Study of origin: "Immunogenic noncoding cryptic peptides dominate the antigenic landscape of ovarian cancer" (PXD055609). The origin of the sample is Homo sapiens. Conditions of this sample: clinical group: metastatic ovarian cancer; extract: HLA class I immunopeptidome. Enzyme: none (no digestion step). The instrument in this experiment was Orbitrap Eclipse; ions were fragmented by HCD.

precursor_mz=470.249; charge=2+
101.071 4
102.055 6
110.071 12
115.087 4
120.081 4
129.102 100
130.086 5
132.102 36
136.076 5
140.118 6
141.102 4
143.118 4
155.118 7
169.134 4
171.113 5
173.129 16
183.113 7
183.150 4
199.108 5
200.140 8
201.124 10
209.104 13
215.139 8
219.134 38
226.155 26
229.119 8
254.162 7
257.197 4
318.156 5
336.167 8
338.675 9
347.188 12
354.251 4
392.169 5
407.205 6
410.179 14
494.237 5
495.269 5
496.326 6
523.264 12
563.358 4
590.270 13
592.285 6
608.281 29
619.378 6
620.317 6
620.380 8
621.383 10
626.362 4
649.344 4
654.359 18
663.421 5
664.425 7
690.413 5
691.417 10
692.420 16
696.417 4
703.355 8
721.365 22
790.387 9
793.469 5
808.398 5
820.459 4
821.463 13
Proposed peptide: TPHASNLSL [0.99]
Modified residues: none
Molecular formula: C40H66N12O14
Explained intensity: 35%
Backbone bonds with an ion: 7 of 8
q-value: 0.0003
Neutral mass: 938.483 Da
Order not shown by the fragments: T1-P2
Fragment matches: y1 = 132.102, y2 = 219.134, b2 = 199.108, b3 = 336.167, b4 = 407.205, b5 = 494.237, b6 = 608.281, b7 = 721.365, b8 = 808.398, y2-18 = 201.124, b3-18 = 318.156, b6-18 = 590.270, b7-18 = 703.355, b8-18 = 790.387, a2 = 171.113, int. HASN = 410.179, int. PHASNL = 620.317, imm. H = 110.071